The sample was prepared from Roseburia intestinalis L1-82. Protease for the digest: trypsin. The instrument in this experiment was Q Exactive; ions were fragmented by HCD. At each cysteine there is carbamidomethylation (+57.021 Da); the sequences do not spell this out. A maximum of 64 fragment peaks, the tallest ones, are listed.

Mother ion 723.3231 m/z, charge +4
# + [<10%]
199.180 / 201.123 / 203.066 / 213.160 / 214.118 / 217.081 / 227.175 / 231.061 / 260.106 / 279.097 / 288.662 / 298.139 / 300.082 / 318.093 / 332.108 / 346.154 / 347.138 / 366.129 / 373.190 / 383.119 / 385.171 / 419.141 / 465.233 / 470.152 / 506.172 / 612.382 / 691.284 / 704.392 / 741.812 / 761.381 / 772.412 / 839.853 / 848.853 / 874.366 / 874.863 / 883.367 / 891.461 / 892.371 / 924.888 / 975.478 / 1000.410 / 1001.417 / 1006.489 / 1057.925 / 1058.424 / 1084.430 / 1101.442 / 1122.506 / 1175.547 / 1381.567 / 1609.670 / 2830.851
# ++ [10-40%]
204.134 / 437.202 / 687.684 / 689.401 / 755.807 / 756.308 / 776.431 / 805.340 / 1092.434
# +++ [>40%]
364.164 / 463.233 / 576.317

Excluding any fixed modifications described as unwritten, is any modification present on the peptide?
Modifications to report: none.

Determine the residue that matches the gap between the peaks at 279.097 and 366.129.
With a residue mass of 87.032, serine (S) matches the gap of 87.032.

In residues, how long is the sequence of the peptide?
It contains 26 residues.

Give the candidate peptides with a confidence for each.
YDSSQGKYEHADEVSSTDDSIIVCGK, probability 0.99

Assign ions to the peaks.
* 199.18 = internal II-CO
* 201.12 = internal SI
* 203.07 = internal DS
* 204.13 = y(2)
* 213.16 = internal IV
* 217.08 = internal TD
* 227.18 = internal II
* 231.06 = internal DD
* 260.11 = internal VC
* 279.10 = b(2)
* 288.66 = y(5)++
* 300.08 = internal DDS-H2O
* 318.09 = internal DDS
* 332.11 = internal TDD
* 346.15 = y(3)-H2O
* 347.14 = y(3)-NH3
* 364.16 = y(3)
* 366.13 = b(3)
* 373.19 = internal IVC
* 419.14 = internal STDD
* 463.23 = y(4)
* 576.32 = y(5)
* 689.40 = y(6)
* 691.28 = b(12)++
* 755.81 = b(13)++
* 756.31 = b(13)++ iso1
* 776.43 = y(7)
* 805.34 = b(14)++
* 839.85 = b(15)-H2O++
* 848.85 = b(15)++
* 883.37 = b(16)-H2O++
* 891.46 = y(8)
* 892.37 = b(16)++
* 1000.41 = b(18)++
* 1006.49 = y(9)
* 1057.93 = b(19)++
* 1058.42 = b(19)++ iso1
* 1092.43 = b(20)-H2O++
* 1101.44 = b(20)++
* 1381.57 = b(12)
* 1609.67 = b(14)

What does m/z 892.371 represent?
m/z 892.371 represents b(16)++, namely the first 16 residues (YDSSQGKYEHADEVSS), charge 2+.